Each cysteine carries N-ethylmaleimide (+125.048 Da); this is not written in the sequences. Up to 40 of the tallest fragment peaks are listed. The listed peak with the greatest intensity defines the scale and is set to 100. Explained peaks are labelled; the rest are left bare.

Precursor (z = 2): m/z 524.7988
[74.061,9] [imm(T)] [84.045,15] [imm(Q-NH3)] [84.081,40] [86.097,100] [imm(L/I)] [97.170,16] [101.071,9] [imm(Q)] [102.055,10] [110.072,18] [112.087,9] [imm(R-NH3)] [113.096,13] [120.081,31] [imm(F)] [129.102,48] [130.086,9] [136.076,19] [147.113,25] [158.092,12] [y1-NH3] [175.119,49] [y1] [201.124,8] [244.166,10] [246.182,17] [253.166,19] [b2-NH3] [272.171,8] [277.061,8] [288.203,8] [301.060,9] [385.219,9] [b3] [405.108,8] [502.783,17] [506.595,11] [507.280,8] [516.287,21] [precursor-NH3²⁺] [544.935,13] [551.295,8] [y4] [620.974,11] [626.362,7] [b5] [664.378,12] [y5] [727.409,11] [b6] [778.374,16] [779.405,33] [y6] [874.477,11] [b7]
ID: LRDLQTFR (confidence 0.99)
Modifications: none
Formula: C46H77N15O13
Calculated monoisotopic mass: 1047.5825 Da
Source protein: Short stop, isoform H (shot, A1Z9J3)
Residues: 6154-6161
Protein's organism: Drosophila melanogaster
Observed mass: 1047.583 Da
Order taken from the database: L1-R2

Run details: Source species: Drosophila melanogaster. Recorded for this sample: strain: S2R+; material: cells; genotype: control knockdown (lacZ dsRNA). Proteins were subjected to digestion with trypsin. Mass spectrometer: Q Exactive Plus. Fragmentation method: HCD.